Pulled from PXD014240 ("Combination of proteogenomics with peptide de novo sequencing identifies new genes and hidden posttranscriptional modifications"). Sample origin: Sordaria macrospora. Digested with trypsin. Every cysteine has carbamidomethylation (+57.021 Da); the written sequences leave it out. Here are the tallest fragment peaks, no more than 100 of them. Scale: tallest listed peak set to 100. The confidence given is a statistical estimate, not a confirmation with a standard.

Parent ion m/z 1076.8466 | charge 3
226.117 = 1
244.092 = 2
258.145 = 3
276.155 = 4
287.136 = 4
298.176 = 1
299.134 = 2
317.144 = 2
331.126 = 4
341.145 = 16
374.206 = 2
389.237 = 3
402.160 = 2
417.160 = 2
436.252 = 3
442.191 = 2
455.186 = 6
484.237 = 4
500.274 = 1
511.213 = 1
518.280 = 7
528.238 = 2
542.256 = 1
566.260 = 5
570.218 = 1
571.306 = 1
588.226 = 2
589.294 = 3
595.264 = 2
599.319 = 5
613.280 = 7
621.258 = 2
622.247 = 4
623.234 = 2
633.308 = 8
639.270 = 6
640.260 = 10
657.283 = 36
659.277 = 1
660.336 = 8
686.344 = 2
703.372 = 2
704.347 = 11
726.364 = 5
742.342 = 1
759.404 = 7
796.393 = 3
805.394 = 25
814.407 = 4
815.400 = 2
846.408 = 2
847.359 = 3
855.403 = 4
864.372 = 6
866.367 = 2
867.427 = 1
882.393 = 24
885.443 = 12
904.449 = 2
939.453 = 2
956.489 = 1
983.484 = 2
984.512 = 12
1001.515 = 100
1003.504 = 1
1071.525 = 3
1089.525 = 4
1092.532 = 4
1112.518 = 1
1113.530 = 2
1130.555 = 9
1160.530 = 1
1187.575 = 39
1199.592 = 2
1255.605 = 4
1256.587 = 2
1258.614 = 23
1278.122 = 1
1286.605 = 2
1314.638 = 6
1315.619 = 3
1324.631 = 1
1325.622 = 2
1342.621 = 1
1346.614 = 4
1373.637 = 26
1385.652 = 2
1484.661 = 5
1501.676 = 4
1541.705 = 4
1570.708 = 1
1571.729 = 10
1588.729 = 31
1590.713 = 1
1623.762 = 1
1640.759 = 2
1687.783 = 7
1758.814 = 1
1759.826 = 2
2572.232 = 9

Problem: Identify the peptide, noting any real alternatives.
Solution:
  TTNPNEPGAPLYSQAVSQDAGEPVTADEIEK - firm

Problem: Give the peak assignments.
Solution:
276.155	y2+
389.237	y3+
518.280	y4+
633.308	y5+
704.347	y6+
805.394	y7+
904.449	y8+
1001.515	y9+
1130.555	y10+
1187.575	y11+
1258.614	y12+
1373.637	y13+
1501.676	y14+
1588.729	y15+
1687.783	y16+
1758.814	y17+
2572.232	y25+
1286.605	y25++
317.144	b3+
528.238	b5+
657.283	b6+
882.393	b9+
1092.532	b11+
1255.605	b12+
1342.621	b13+
1541.705	b15+
1640.759	b16+
258.145	y2-H2O+
500.274	y4-H2O+
686.344	y6-H2O+
1113.530	y10-NH3+
1484.661	y14-NH3+
742.342	y14-H2O++
1570.708	y15-H2O+
1571.729	y15-NH3+
1278.122	y25-NH3++
299.134	b3-H2O+
511.213	b5-NH3+
639.270	b6-H2O+
640.260	b6-NH3+
864.372	b9-H2O+
1324.631	b13-H2O+
1623.762	b16-NH3+
226.117	PGA internal
244.092	NE internal
287.136	SQA internal
298.176	PVT internal
331.126	SQD internal
341.145	PNE internal
374.206	PLY internal
402.160	SQDA internal
417.160	TADE internal
436.252	PGAPL internal
455.186	NPNE internal
484.237	PVTAD internal
589.294	PLYSQ internal
599.319	PGAPLY internal
613.280	PVTADE internal
660.336	PLYSQA internal
1759.826	y17+ M+1

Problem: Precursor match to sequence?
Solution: The calculated m/z is 1076.8441, so the error is +2.3 ppm.

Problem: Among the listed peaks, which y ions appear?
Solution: y2, y3, y4, y5, y6, y7, y8, y9, y10, y11, y12, y13, y14, y15, y16, y17 and y25.

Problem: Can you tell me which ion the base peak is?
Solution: It is y9+ at m/z 1001.515: the last 9 residues (PVTADEIEK), charge 1+.

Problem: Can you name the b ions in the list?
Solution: b3, b5, b6, b9, b11, b12, b13, b15 and b16.